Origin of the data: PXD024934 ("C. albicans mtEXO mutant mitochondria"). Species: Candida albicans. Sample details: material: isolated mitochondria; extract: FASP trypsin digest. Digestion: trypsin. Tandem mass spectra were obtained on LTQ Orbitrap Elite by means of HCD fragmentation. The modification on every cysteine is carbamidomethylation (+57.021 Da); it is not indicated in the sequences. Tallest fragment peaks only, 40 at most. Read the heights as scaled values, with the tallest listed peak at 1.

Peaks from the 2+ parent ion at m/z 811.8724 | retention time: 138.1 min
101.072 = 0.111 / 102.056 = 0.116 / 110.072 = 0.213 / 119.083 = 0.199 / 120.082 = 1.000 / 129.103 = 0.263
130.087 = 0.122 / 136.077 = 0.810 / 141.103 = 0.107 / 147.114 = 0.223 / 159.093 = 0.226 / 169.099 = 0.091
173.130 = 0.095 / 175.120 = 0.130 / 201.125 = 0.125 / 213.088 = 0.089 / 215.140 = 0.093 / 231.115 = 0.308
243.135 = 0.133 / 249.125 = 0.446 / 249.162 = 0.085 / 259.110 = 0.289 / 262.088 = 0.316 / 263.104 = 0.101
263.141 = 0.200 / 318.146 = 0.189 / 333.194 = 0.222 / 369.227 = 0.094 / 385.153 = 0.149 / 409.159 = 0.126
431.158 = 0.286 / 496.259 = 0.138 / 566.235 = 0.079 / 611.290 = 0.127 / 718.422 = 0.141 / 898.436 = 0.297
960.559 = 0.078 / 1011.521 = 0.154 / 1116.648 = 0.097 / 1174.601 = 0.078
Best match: EFGDYLSSIDYWK
P(correct): 0.90
PTMs: none
Molecular formula: C77H103N15O24
Calculated monoisotopic mass: 1621.7300 Da
Precursor error: +0.1 ppm
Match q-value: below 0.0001
Protein match: Nucleocytoplasmic transporter (CAALFM_C405180CA, A0A1D8PM92)
Position in protein: 1190-1202
Protein's organism: Candida albicans
Fragment annotation: 147.114 y1, 333.194 y2, 496.259 y3, 611.290 y4, 898.436 y7, 1011.521 y8, 129.103 y1-H2O, 130.087 y1-NH3, 259.110 b2-H2O, 431.158 b4-H2O, 102.056 a1, 249.125 a2, 173.130 int(LS-CO), 201.125 int(LS), 120.082 imm. F, 136.077 imm. Y, 159.093 imm. W